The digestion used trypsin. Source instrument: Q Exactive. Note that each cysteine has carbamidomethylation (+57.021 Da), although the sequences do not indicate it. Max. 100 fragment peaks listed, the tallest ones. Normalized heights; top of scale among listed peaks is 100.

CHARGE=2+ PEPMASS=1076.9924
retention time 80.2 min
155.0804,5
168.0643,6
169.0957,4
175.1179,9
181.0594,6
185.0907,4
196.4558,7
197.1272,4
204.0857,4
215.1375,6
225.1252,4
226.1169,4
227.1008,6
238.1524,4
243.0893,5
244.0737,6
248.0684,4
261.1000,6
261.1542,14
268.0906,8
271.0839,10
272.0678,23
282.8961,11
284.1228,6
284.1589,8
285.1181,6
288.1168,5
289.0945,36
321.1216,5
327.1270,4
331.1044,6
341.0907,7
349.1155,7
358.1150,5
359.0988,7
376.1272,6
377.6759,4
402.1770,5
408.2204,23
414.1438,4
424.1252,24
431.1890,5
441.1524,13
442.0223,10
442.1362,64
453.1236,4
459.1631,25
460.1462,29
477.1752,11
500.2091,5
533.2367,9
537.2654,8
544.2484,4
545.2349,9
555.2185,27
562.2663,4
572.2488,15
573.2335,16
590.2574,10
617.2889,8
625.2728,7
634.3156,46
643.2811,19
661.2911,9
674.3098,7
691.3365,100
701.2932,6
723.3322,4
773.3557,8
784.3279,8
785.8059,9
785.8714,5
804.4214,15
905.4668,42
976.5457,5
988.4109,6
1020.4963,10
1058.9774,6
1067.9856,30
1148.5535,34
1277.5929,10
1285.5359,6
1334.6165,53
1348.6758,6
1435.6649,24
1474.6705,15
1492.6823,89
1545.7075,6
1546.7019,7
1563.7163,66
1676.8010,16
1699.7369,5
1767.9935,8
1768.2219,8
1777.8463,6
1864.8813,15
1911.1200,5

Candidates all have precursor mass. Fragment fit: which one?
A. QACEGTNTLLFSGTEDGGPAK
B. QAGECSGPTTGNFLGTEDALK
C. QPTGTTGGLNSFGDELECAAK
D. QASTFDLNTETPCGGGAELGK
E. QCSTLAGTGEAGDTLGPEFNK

The answer is E, QCSTLAGTGEAGDTLGPEFNK. Ion types: b and y; matched: 1 for A, 0 for B, 2 for C, 0 for D and 22 for E.

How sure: very high, 99%
Interpreted peaks: 155.08: int. GP, 197.13: int. TL-H2O, 215.14: int. TL, 227.10: int. PE, 248.07: int. CS, 261.10: a2, 261.15: y2, 271.08: b2-H2O, 272.07: b2-NH3, 284.12: int. GPE, 288.12: int. TGE, 289.09: b2, 331.10: int. CST-H2O, 349.12: int. CST, 358.12: b3-H2O, 359.10: b3-NH3, 376.13: b3, 408.22: y3, 431.19: int. GPEF, 459.16: b4-H2O, 460.15: b4-NH3, 477.18: b4, 537.27: y4, 562.27: a5, 572.25: b5-H2O, 573.23: b5-NH3, 590.26: b5, 617.29: y5-NH3, 634.32: y5, 643.28: b6-H2O, 661.29: b6, 674.31: y6-NH3, 691.34: y6, 701.29: b7-NH3, 773.36: y16-H2O(2+), 804.42: y7, 905.47: y8, 1020.50: y9, 1067.99: p-H2O(2+), 1148.55: y11, 1277.59: y12, 1334.62: y13, 1435.66: y14, 1474.67: y15-H2O, 1492.68: y15, 1545.71: y16-H2O, 1546.70: y16-NH3, 1563.72: y16, 1676.80: y17, 1777.85: y18, 1864.88: y19